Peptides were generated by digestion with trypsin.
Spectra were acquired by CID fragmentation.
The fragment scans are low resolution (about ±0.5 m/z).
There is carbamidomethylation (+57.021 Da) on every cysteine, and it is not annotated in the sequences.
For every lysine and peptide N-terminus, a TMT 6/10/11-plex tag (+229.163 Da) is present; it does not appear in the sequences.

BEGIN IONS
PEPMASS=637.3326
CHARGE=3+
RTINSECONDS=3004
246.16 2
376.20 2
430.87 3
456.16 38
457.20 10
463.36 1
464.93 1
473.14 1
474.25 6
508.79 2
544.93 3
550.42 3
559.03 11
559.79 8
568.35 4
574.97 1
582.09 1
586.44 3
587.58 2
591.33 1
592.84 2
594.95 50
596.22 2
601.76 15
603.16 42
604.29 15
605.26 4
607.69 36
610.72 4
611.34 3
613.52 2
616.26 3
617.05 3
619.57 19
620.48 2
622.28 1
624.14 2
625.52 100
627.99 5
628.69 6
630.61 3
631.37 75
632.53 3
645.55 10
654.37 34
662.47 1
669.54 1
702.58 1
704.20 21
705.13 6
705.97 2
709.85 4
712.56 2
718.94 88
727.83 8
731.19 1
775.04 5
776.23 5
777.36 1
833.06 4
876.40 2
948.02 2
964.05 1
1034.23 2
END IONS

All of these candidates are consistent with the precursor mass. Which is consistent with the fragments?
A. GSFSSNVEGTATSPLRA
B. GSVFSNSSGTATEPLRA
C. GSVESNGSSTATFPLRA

Candidate C: GSVESNGSSTATFPLRA. Matched b and y ions by option: 2 for A, 7 for B and 11 for C.

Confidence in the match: secure
Identified fragments: 718.94 (b13-18^2 or y14^2), 631.37 (parent-18^3), 594.95 (b11-18^2), 603.16 (y5), 456.16 (y4), 654.37 (b12^2), 704.20 (y6), 604.29 (y5 isotope), 559.03 (b10-18^2), 457.20 (y4 isotope), 727.83 (b13^2), 705.13 (y6 isotope), 568.35 (b10^2), 611.34 (y12^2), 246.16 (y2), 876.40 (y8)